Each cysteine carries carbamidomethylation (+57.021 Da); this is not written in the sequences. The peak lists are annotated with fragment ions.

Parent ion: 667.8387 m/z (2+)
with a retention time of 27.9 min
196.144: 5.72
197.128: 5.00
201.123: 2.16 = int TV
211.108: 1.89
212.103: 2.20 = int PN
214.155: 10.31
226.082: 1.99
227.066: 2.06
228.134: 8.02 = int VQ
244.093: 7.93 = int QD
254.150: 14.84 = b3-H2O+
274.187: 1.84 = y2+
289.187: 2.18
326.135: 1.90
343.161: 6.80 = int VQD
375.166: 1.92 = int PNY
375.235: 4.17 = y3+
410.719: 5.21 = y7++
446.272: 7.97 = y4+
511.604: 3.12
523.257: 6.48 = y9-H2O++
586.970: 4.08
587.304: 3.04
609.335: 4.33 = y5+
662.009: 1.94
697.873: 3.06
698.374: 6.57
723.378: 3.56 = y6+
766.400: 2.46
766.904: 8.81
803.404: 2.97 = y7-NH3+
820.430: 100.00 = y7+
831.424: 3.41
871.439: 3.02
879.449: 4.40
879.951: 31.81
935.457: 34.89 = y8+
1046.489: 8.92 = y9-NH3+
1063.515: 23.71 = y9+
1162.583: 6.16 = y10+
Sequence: ATVQDPNYATVR
Assignment confidence: 0.99
Calculated monoisotopic mass: 1333.6626 Da; Mass error: +0.2 ppm; Share of listed intensity explained: 70%; Protein: NADH dehydrogenase [ubiquinone] flavoprotein 1, mitochondrial (CTHT_0040970, G0SA46); Species: Chaetomium thermophilum; Peptide ends: one end was not made by the enzyme

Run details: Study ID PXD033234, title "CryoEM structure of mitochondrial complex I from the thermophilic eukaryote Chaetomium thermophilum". The analysed material came from Thermochaetoides thermophila. Recorded for this sample: material: purified mitochondrial complex I. Protease used: trypsin. The peptide ions were fragmented by HCD; the mass spectrometer was Orbitrap Fusion Lumos.